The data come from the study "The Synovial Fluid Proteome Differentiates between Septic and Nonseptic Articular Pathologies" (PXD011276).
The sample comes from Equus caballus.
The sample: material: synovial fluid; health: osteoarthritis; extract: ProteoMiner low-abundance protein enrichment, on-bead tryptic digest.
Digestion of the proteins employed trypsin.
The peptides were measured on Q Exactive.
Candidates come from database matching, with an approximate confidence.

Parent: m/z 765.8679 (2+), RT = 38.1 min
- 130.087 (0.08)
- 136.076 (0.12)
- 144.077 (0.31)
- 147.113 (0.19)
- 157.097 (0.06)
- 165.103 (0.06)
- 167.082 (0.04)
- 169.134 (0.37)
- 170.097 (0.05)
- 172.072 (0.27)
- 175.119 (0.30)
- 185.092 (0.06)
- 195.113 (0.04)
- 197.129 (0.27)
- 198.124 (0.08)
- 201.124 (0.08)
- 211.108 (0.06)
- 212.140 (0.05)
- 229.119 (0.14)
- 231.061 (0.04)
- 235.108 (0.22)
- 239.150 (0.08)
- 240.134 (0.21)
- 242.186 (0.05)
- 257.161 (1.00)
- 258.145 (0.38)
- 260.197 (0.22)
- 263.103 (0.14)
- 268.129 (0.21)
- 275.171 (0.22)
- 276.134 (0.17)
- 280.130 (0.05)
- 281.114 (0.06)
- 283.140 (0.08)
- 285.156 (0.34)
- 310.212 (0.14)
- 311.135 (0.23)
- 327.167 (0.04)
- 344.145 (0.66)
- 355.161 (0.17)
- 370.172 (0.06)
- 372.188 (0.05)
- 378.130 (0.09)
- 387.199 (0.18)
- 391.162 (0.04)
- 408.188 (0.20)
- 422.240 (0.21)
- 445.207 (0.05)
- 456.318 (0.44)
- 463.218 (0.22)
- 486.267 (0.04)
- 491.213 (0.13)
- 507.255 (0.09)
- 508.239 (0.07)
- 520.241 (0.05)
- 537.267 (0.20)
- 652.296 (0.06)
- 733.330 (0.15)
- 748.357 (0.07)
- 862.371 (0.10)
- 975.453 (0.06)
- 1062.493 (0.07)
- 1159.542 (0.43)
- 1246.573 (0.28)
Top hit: (+57.02)-NLSPSLESC(+57.02)VPDR
How sure: more likely than not, 80%
Other possibilities: something else, less likely, 20%
Measured neutral mass: 1529.721 Da
Assigned peaks: 257.161 -> a2, 1159.542 -> y10, 285.156 -> b2, 144.077 -> a1, 175.119 -> y1, 1246.573 -> y11, 172.072 -> b1, 268.129 -> b2-17, 387.199 -> y3, 355.161 -> b3-17, 733.330 -> y6, 862.371 -> y7, 1062.493 -> y9, 975.453 -> y8, 370.172 -> y3-17, 372.188 -> b3, 486.267 -> y4